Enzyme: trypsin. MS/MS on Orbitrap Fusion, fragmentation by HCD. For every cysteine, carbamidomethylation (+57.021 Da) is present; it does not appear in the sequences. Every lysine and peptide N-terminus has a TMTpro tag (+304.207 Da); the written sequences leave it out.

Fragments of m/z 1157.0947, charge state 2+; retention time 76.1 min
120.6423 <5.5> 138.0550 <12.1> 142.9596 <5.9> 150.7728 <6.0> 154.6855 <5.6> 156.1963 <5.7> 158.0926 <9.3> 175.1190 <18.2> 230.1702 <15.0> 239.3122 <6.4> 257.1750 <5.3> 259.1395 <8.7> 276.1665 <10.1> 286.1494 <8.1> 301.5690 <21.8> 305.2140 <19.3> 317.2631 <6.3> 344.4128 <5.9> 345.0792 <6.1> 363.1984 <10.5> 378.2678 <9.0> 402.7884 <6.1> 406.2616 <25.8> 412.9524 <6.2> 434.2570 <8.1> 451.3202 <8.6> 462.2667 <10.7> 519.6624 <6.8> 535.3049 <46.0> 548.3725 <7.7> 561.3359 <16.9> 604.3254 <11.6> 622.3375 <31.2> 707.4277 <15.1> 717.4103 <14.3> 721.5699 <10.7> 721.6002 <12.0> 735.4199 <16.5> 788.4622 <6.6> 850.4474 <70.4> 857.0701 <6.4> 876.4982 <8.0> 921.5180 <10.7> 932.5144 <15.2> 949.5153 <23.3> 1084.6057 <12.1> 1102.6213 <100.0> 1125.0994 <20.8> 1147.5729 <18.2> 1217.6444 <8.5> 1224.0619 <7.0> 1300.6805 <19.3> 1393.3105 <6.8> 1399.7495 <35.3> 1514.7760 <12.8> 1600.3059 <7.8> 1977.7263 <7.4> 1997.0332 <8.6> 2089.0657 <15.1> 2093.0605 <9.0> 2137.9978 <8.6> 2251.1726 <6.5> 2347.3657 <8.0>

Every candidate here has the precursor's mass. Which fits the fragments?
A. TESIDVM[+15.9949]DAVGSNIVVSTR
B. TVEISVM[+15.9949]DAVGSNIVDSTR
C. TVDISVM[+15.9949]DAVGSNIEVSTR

The answer is TESIDVM[+15.9949]DAVGSNIVVSTR, option A.

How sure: near certain, 99%
Peak assignments: 1102.62 is y11, 850.45 is b5, 535.30 is b2, 1399.75 is y14-CH4SO, 622.34 is b3, 406.26 is b1, 949.52 is b6, 1125.10 is precursor-CH4SO 2+, 1300.68 is y13-CH4SO, 305.21 is tag ion, 175.12 is y1, 1147.57 is b8-CH4SO, 561.34 is y5, 735.42 is b4, 932.51 is y9, 707.43 is a4, 717.41 is b4-H2O, 1514.78 is y15-CH4SO, 1084.61 is y11-H2O, 604.33 is b3-H2O, 921.52 is a6, 462.27 is y4, 363.20 is y3, 276.17 is y2, 158.09 is y1-NH3, 378.27 is a1, 259.14 is y2-NH3, 1217.64 is y12, 788.46 is y7